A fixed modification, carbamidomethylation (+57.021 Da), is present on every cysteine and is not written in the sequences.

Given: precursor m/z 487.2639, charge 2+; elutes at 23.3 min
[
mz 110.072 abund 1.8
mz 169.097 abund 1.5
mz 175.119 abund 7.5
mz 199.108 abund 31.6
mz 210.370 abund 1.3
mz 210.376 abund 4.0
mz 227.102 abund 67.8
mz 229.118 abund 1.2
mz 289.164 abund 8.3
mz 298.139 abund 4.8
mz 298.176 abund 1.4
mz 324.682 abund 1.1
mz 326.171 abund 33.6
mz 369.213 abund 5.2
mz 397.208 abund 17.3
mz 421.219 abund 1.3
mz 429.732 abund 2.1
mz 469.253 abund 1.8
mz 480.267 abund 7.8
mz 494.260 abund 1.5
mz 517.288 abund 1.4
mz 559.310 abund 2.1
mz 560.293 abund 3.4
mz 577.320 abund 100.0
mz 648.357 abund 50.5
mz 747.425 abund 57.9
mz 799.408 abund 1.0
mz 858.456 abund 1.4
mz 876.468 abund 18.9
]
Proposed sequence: PEVAPPAHR
Match probability: 99%
Mods: none
Molecular formula: C43H68N14O12
Precursor error: -0.9 ppm
Species: Homo sapiens
Measured neutral mass: 972.513 Da
Residues the ladder does not order: P6-H8
Assigned peaks: y5 at 577.320, b2 at 227.102, y7 at 747.425, y6 at 648.357, b3 at 326.171, a2 at 199.108, y8 at 876.468, b4 at 397.208, y5 2+ at 289.164, y4 at 480.267, y1 at 175.119, a4 at 369.213, y5-NH3 at 560.293, y8-H2O 2+ at 429.732, imm H at 110.072, b5 at 494.260, int(AP) at 169.097, y8-H2O at 858.456, a3 at 298.176, int(EV) at 229.118, y6 2+ at 324.682, b8 at 799.408

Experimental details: This sample is of Homo sapiens origin. The sample: strain: U2OS; material: cells; extract: SUMO-modified peptides enriched; method: Q Exactive HF, fractionated; fraction: fraction 3. Fragmented using HCD.